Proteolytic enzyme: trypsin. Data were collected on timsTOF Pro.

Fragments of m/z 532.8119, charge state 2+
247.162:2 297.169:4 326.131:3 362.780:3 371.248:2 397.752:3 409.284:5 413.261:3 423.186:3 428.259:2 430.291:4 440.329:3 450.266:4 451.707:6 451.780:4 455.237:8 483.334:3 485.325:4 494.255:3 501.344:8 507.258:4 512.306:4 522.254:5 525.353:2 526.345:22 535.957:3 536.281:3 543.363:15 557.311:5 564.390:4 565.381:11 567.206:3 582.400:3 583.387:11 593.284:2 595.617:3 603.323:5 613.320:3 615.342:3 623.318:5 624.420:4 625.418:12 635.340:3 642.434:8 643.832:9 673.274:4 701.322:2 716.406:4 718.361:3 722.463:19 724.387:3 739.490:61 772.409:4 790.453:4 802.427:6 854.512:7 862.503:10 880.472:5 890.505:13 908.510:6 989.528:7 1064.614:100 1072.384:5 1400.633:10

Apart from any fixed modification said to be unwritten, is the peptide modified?
Yes, list cyclisation to pyroglutamate on the N-terminus.

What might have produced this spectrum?
(-17.03)-QVDPVIVRR
Confidence in the match: 99%
Competing matches: none in contention

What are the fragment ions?
b3 = 326.13, y3-NH3 = 413.26, b4 = 423.19, y3 = 430.29, a5 = 494.26, b5 = 522.25, y4-NH3 = 526.35, y4 = 543.36, internal PVIVR = 565.38, y5-NH3 = 625.42, b6 = 635.34, y5 = 642.43, b7-H2O = 716.41, y6-NH3 = 722.46, y6 = 739.49, y7 = 854.51, b8 = 890.51, p = 1064.61

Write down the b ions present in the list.
b3, b4, b5, b6 and b8.